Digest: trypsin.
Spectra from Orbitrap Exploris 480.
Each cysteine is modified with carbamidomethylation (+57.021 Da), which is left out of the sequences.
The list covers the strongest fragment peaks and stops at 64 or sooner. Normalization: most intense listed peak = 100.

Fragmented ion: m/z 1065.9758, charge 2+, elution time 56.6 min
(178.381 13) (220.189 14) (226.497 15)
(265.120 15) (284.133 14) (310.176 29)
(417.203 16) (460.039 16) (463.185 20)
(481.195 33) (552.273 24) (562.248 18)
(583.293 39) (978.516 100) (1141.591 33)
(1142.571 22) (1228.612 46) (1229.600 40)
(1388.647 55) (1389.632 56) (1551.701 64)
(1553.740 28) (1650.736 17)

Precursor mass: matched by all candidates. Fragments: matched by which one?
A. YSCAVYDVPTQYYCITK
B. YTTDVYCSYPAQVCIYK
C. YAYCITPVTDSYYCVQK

Option B: YTTDVYCSYPAQVCIYK. Matching the b and y ions to the spectrum gives 0 for A, 9 for B and 0 for C.

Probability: 0.99
Fragment matches: 978.52 [y8] | 1551.70 [y12] | 1388.65 [y11] | 1228.61 [y10] | 583.29 [y4] | 1141.59 [y9] | 481.20 [b4] | 310.18 [y2] | 463.19 [b4-18] | 562.25 [b5-18] | 417.20 [TTDV internal] | 265.12 [b2]